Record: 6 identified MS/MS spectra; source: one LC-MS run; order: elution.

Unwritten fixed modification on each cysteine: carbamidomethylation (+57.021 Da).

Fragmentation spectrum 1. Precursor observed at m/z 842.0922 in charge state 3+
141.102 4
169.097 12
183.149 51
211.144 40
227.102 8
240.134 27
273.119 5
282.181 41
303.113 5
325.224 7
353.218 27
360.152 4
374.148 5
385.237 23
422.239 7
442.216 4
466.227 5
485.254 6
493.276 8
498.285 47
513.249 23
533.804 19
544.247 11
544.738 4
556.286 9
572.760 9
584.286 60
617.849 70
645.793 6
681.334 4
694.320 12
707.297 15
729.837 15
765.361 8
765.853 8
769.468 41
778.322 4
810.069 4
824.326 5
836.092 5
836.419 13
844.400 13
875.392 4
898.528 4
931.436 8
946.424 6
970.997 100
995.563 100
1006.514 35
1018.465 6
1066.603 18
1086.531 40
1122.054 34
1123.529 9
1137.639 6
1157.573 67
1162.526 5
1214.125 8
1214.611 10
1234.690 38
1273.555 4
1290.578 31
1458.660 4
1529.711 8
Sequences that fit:
#1 PLAACAPYSSSGQPAAPEPGGRLAAK [0.99]
Error: +0.3 ppm
Share of listed intensity explained: 86%
Bond coverage: 15 of 25
Order taken from the database: P1-L2, S11-G12, P17-E18, P19-K26
Fragment matches: y8 769.468; y8++ 385.237; y10 995.563; y10++ 498.285; y11 1066.603; y11++ 533.804; y12 1137.639; y13 1234.690; y13++ 617.849; y20++ 970.997; y21++ 1006.514; y22++ 1086.531; y23++ 1122.054; y24++ 1157.573; b2 211.144; b3 282.181; b4 353.218; b5 513.249; b6 584.286; b7 681.334; b8 844.400; b9 931.436; b10 1018.465; b12 1162.526; b13 1290.578; b15 1458.660; b16 1529.711; b13-NH3 1273.555; a2 183.149; a4 325.224; a5 485.254; parent-H2O+++ 836.092; parent-NH3+++ 836.419; int. AP-CO 141.102; int. AP 169.097; int. PE 227.102; int. PAA 240.134; int. SGQ 273.119; int. AAC 303.113; int. SSGQ 360.152; int. AACA 374.148; int. PAAPE 466.227

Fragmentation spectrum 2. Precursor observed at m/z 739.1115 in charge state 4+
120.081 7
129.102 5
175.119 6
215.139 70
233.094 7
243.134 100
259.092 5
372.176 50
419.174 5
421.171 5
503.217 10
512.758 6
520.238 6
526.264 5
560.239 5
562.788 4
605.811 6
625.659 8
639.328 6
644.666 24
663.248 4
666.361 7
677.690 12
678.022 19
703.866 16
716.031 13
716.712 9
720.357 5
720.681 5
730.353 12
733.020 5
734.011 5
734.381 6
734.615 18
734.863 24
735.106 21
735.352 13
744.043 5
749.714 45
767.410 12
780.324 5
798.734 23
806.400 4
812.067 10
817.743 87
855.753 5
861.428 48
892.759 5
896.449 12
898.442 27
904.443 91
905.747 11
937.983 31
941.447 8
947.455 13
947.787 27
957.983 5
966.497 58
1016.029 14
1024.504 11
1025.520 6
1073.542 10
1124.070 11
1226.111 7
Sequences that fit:
#1 LEEMGFTDVGPENKPVSVQETYEAKR [0.99]
Error: -0.2 ppm
Share of listed intensity explained: 81%
Bond coverage: 17 of 25
Order taken from the database: P11-K14, P15-V16, S17-V18, Y22-K25
Fragment matches: y1 175.119; y5 666.361; y6 767.410; y7 896.449; y8 1024.504; y8++ 512.758; y10++ 605.811; y12++ 703.866; y16++ 937.983; y16+++ 625.659; y17++ 966.497; y17+++ 644.666; y18++ 1016.029; y18+++ 677.690; y19++ 1073.542; y19+++ 716.031; y20++ 1124.070; y20+++ 749.714; y21+++ 798.734; y22++ 1226.111; y22+++ 817.743; y23+++ 861.428; y24+++ 904.443; y25+++ 947.455; b2 243.134; b3 372.176; b4 503.217; b5 560.239; y17-NH3++ 957.983; a2 215.139; parent-H2O++++ 734.615; parent-NH3++++ 734.863; int. EE 259.092; int. GFTD 421.171; immonium F 120.081; y18+++ isotope 678.022; y25+++ isotope 947.787

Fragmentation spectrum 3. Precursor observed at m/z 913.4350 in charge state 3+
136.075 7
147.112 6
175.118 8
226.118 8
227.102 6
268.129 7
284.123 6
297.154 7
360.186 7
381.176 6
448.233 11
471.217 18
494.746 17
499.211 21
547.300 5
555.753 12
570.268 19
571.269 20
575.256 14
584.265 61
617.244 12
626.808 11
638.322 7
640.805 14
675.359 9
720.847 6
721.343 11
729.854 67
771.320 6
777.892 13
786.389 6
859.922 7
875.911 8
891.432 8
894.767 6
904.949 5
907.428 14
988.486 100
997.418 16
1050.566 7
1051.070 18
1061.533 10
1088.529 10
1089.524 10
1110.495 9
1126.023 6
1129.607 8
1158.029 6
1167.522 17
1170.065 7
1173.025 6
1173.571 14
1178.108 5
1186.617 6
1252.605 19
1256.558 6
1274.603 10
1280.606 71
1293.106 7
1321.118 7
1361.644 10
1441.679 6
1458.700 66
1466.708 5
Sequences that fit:
#1 CGGDRAPGPELGLPSTGQPSEQVCLR [0.99]
Error: -2.9 ppm
Share of listed intensity explained: 76%
Bond coverage: 15 of 25
Order taken from the database: C1-A6, P7-G8, P9-E10, G17-Q18, S20-E21, C24-L25
Fragment matches: y1 175.118; y3 448.233; y4 547.300; y5 675.359; y7 891.432; y8 988.486; y8++ 494.746; y10 1173.571; y11 1274.603; y12 1361.644; y13 1458.700; y13++ 729.854; y14++ 786.389; y20++ 1061.533; b6 617.244; b8 771.320; b10 997.418; b10++ 499.211; b11 1110.495; b11++ 555.753; b12 1167.522; b12++ 584.265; b13 1280.606; b13++ 640.805; b18++ 875.911; y13-NH3 1441.679; y13-H2O++ 720.847; y13-NH3++ 721.343; y21-NH3++ 1088.529; y24-NH3++ 1252.605; b12-H2O++ 575.256; parent-H2O+++ 907.428; int. QP 226.118; int. PE 227.102; int. GPE 284.123; int. PGPE 381.176; int. PSTGQ 471.217

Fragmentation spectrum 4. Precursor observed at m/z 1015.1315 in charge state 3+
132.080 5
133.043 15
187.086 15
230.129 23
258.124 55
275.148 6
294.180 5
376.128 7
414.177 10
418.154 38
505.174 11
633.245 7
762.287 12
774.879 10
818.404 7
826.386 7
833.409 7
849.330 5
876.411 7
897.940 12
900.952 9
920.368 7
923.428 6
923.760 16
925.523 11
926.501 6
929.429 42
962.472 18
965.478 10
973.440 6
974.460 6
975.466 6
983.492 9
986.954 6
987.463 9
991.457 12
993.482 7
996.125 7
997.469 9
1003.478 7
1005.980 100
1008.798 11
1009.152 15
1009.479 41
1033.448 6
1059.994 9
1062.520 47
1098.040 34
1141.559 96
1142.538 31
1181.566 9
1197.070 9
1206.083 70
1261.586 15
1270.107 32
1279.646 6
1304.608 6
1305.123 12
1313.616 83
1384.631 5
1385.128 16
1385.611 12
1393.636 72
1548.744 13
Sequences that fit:
#1 AWCSQESALSEEEEDTTRPLETVTFK [0.90]
Error: -1.2 ppm
Share of listed intensity explained: 73%
Bond coverage: 13 of 25
Order taken from the database: E13-T24, F25-K26
Fragment matches: y2 294.180; y14++ 833.409; y15++ 897.940; y16++ 962.472; y17++ 1005.980; y18++ 1062.520; y19++ 1098.040; y20++ 1141.559; y21++ 1206.083; y22++ 1270.107; y23++ 1313.616; y24++ 1393.636; y24+++ 929.429; y25+++ 991.457; b2 258.124; b3 418.154; b5 633.245; b6 762.287; b7 849.330; b8 920.368; b9 1033.448; y17-NH3++ 997.469; y21-H2O++ 1197.070; y22-NH3++ 1261.586; y23-H2O++ 1304.608; y23-NH3++ 1305.123; y24-H2O++ 1384.631; y24-NH3++ 1385.128; a2 230.129; int. CSQ 376.128; int. CSQE 505.174; immonium C(cam) 133.043

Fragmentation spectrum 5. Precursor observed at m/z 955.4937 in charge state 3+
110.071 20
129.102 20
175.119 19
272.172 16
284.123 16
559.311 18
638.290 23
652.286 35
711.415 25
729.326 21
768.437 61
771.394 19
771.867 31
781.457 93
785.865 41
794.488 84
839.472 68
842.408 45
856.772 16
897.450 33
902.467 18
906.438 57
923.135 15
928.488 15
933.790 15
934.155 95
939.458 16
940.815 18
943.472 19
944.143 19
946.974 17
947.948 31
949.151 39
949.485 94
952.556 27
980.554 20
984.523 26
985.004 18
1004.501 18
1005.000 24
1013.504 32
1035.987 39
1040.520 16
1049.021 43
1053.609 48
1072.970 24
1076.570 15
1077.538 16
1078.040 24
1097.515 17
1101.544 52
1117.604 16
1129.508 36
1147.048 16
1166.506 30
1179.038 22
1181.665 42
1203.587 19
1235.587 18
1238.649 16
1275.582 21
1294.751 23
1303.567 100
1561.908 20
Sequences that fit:
#1 EFCVGRCVSAHPGLLQTLAGPLQTPR [0.90]
Error: +0.3 ppm
Share of listed intensity explained: 53%
Bond coverage: 12 of 25
Order taken from the database: E1-A10, P12-G13, P21-T24
Fragment matches: y1 175.119; y2 272.172; y6 711.415; y7 768.437; y8 839.472; y9 952.556; y10 1053.609; y11 1181.665; y12 1294.751; y15 1561.908; y15++ 781.457; b10 1166.506; b11 1303.567; b11++ 652.286; b13++ 729.326; b14++ 785.865; b15++ 842.408; b16++ 906.438; b18++ 1013.504; b19++ 1049.021; b20++ 1077.538; b17-H2O++ 947.948; b18-H2O++ 1004.501; parent-H2O+++ 949.485; immonium H 110.071; b18-H2O++ isotope 1005.000; b20++ isotope 1078.040

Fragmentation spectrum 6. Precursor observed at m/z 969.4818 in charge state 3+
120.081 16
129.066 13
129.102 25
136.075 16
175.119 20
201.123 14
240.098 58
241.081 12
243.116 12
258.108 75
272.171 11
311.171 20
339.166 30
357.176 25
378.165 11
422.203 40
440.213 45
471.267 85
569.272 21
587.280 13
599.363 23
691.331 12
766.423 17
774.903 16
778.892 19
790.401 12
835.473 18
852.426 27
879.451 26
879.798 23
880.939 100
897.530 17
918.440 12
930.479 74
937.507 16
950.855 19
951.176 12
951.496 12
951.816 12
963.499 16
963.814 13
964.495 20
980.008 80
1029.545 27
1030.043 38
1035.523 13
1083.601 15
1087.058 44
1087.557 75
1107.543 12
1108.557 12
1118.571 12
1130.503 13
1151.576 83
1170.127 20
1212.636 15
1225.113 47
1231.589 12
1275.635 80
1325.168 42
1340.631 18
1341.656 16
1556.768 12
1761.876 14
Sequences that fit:
#1 EQVTFEDVVVGFSQEEWGQLKPAQR [0.99]
Error: -0.4 ppm
Share of listed intensity explained: 69%
Bond coverage: 17 of 24
Order taken from the database: E1-Q2, S13-E15, G18-L20, P22-Q24
Fragment matches: y1 175.119; y4 471.267; y5 599.363; y8 897.530; y9 1083.601; y10 1212.636; y13 1556.768; y13++ 778.892; y14++ 852.426; y15++ 880.939; y16++ 930.479; y17++ 980.008; y18++ 1029.545; y19++ 1087.058; y20++ 1151.576; y21++ 1225.113; y22++ 1275.635; y23++ 1325.168; b2 258.108; b3 357.176; b2-H2O 240.098; b2-NH3 241.081; b3-H2O 339.166; b4-H2O 440.213; b5-H2O 587.280; parent-NH3+++ 963.814; int. VT 201.123; int. TFE 378.165; immonium F 120.081; y18++ isotope 1030.043; y19++ isotope 1087.557

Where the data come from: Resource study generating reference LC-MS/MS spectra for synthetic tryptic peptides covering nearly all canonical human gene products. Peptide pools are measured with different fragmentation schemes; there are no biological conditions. Experimental condition: run type: standard. These are HCD spectra. The peptides are synthetic standards.